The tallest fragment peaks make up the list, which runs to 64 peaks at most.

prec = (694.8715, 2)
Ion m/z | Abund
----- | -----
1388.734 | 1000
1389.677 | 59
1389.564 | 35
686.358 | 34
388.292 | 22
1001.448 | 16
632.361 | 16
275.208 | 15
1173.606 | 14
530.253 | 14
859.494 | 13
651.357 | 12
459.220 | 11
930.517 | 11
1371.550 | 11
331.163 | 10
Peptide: SKDQANLEDIKK - 0.90
Modified residues: none | Intensity explained: 92% | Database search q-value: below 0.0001 | Protein match: Non-specific serine/threonine protein kinase (Amuc_1769, B2UMN1) | Residues: 791-802 | Species: Akkermansia muciniphila
Peak assignments:
1388.734  p
686.358  p-NH3++
388.292  y3
1001.448  b9
632.361  y5
275.208  y2
1173.606  y10
530.253  b5
859.494  y7
651.357  y11++
459.220  b4
930.517  y8
331.163  b3

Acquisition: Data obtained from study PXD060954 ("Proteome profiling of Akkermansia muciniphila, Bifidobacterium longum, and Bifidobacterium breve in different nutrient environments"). Origin (species): Akkermansia muciniphila ATCC BAA-835. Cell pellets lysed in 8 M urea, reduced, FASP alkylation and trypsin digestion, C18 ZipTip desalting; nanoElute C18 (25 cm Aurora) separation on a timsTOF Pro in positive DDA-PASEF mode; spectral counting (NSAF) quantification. Sample details: strain: ATCC BAA-835; treatment: monoculture; medium: BHI base medium; material: cell pellet; time: 24 h. Proteolysis: trypsin. Instrument for these spectra: timsTOF Pro.